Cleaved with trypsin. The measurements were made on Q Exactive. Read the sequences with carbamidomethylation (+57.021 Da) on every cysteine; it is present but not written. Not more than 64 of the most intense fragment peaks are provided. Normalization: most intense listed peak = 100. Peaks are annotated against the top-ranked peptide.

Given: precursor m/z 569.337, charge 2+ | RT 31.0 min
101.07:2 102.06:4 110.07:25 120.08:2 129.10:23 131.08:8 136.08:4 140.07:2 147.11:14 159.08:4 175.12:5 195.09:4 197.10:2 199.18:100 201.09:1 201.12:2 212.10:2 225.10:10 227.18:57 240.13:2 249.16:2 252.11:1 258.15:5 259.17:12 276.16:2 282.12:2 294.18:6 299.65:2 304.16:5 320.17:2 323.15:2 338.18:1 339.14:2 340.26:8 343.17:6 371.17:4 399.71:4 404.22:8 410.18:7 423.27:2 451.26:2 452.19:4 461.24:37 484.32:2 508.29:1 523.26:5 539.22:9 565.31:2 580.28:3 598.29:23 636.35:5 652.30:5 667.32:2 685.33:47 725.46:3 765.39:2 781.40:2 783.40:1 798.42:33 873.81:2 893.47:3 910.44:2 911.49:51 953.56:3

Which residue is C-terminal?
Lysine, symbol K.

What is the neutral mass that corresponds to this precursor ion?
1136.659 Da, i.e. (m/z − 1.00728) × 2.

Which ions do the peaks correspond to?
199.18 is a2; 227.18 is b2; 911.49 is y9; 685.33 is y7; 461.24 is y5; 798.42 is y8; 110.07 is immonium H; 598.29 is y6; 129.10 is y1-H2O; 147.11 is y1; 225.10 is internal-SH; 404.22 is y4; 340.26 is b3; 343.17 is y7++; 258.15 is y2-H2O; 102.06 is immonium E; 399.71 is y8++; 195.09 is internal-HG; 580.28 is y6-H2O; 276.16 is y2; 282.12 is internal-SHG; 323.15 is internal-HGGA; 197.10 is internal-SH-CO; 667.32 is y7-H2O; 320.17 is internal-LSH-H2O; 451.26 is internal-LLSH; 339.14 is internal-SHGG; 299.65 is y6++; 201.12 is internal-LS; 338.18 is internal-LSH; 201.09 is internal-AE

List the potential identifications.
IILLSHGGAEK - 0.99

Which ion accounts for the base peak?
Identity of m/z 199.18: a2 - the first 2 residues (II), charge 1+, minus CO.

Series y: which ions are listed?
y1, y2, y4, y5, y6, y7, y8 and y9.

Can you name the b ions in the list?
b2 and b3.

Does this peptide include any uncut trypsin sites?
No missed sites.